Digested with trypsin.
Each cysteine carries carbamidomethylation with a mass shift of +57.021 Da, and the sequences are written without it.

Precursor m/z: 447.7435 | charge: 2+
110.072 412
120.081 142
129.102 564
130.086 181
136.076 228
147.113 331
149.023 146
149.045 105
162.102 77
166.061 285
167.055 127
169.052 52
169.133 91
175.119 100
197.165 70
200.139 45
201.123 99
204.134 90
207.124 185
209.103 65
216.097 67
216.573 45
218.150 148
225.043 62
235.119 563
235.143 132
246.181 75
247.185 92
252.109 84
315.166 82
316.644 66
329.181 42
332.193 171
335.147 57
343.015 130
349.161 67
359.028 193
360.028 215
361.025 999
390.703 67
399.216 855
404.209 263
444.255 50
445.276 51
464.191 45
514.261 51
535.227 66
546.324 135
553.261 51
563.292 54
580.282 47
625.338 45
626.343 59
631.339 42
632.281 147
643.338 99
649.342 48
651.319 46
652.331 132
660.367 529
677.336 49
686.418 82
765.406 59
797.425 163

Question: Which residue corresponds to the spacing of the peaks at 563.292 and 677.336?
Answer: A residue mass of 114.043, that of asparagine (N), matches the observed gap of 114.044.

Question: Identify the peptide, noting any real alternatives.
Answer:
#1 PHNTLNAK (prob. 99%)

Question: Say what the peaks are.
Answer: y1 147.11 | y2 218.15 | y3 332.19 | y4 445.28 | y5 546.32 | y6 660.37 | y7 797.43 | y7++ 399.22 | b2 235.12 | b3 349.16 | b5 563.29 | b6 677.34 | y1-H2O 129.10 | y1-NH3 130.09 | y2-H2O 200.14 | y2-NH3 201.12 | y3-NH3 315.17 | y6-NH3 643.34 | y7-NH3++ 390.70 | a2 207.12 | a6 649.34 | int. NT 216.10 | int. HN 252.11 | int. NTL 329.18 | imm. H 110.07

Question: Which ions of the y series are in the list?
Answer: y1, y2, y3, y4, y5, y6 and y7.

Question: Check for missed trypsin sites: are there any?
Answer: There are none.

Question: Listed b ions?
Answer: b2, b3, b5 and b6.